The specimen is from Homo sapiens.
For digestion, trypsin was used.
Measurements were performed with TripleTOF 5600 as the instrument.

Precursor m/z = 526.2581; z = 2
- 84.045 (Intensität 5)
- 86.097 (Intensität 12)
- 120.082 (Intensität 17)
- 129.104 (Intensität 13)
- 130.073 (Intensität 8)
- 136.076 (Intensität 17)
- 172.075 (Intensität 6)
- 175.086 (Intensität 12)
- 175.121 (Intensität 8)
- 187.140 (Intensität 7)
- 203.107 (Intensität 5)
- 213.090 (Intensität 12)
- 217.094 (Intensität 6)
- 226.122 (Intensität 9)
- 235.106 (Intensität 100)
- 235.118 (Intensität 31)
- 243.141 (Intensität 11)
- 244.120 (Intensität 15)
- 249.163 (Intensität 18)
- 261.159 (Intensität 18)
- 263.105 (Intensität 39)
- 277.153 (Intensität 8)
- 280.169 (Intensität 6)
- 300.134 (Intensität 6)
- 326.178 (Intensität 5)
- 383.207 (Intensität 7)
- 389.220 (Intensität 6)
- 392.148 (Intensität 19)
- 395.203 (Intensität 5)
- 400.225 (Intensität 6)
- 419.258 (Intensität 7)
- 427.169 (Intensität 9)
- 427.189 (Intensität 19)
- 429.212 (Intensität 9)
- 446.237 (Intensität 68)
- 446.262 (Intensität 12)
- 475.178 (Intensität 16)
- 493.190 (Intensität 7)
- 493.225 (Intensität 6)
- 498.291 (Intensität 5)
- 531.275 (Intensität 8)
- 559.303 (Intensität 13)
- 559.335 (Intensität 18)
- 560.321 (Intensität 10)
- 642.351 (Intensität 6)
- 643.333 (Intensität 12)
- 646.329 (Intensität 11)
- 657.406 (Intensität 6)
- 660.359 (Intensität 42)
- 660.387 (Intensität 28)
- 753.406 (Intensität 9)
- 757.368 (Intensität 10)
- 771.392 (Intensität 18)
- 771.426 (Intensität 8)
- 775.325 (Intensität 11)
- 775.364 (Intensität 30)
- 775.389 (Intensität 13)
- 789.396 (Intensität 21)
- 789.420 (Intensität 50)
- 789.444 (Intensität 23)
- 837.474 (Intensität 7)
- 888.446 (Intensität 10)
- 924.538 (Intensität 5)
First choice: DFETIGQNK
Estimated confidence: near certain, 99%
Molecular formula: C45H70N12O17; Theoretical neutral mass: 1050.4982 Da; Matched intensity: 50%; Backbone bonds with an ion: 6 of 8; From protein: Myoferlin (MYOF, Q9NZM1); Species: Homo sapiens; Observed mass: 1050.502 Da; Stretches of unproven order: D1-F2, N8-K9
Identified fragments:
- immonium E-H2O, 84.045
- immonium L/I, 86.097
- immonium F, 120.082
- y1-H2O, 129.104
- a2, 235.106
- y2, 261.159
- b2, 263.105
- y5++, 280.169
- internal GQN, 300.134
- y3, 389.220
- b3, 392.148
- y7++, 395.203
- internal TIGQ, 400.225
- y4-NH3, 429.212
- y4, 446.237
- b4-H2O, 475.178
- b4, 493.190
- y6-H2O, 642.351
- y6-NH3, 643.333
- y6, 660.359
- y7-H2O, 771.392
- y7, 789.420